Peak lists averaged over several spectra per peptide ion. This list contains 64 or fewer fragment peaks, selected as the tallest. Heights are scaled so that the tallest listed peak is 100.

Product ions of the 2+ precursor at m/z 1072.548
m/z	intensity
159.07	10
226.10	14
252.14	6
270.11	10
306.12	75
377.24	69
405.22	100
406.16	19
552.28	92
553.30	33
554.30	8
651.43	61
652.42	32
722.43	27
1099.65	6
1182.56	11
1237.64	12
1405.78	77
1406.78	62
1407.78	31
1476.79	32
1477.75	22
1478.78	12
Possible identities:
- QGHVFVAPAGAVTYLANTDGR - low
Peak labels:
b3-NH3: 306.12
b4-NH3: 405.22
b4-NH3 M+1: 406.16
b5-NH3: 552.28
b5-NH3 M+1: 553.30
b6-NH3: 651.43
b6-NH3 M+1: 652.42
b7-NH3: 722.43
y12: 1237.64
y14: 1405.78
y14 M+1: 1406.78
y15: 1476.79
y15 M+1: 1477.75

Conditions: organism=Zea mays. Note that fragmentation was by HCD. Low-resolution MS/MS; allow 0.5 m/z on fragment masses.